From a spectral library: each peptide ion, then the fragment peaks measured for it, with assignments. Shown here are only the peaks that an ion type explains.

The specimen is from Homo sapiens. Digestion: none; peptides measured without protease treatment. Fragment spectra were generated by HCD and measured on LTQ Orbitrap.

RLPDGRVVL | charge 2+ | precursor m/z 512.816
132.102	19 [y1]
447.272	20 [b8++]
482.270	100 [b4]
504.304	81 [prec-NH3++]
543.360	96 [y5]
755.444	39 [y7]
777.437	26 [b7-NH3]
868.529	30 [y8]
P(correct): 99%

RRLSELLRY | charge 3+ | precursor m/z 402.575
136.075	48 [Y immonium]
157.108	28 [b2++]
182.081	26 [y1]
296.182	21 [b2-NH3]
321.155	24 [y2-NH3]
321.687	58 [b5++]
338.182	23 [y2]
378.229	60 [b6++]
396.572	30 [prec-H2O+++]
396.900	55 [prec-NH3+++]
409.265	36 [b3-NH3]
434.771	52 [b7++]
451.265	100 [y3]
496.298	37 [b4-NH3]
504.310	33 [b8-NH3++]
564.350	90 [y4]
625.341	56 [b5-NH3]
693.392	28 [y5]
780.425	21 [y6]
P(correct): 99%

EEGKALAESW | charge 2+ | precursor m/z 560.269
159.091	31 [W immonium]
205.096	86 [y1]
217.081	35 [int ES]
231.097	13 [a2]
241.081	8 [b2-H2O]
274.117	9 [y2-H2O]
292.128	100 [y2]
316.112	9 [b3]
497.234	13 [b5-H2O]
610.316	29 [b6-H2O]
628.330	9 [b6]
681.354	17 [b7-H2O]
810.396	28 [b8-H2O]
828.404	15 [b8]
861.445	20 [y8]
897.429	23 [b9-H2O]
915.440	20 [b9]
P(correct): 99%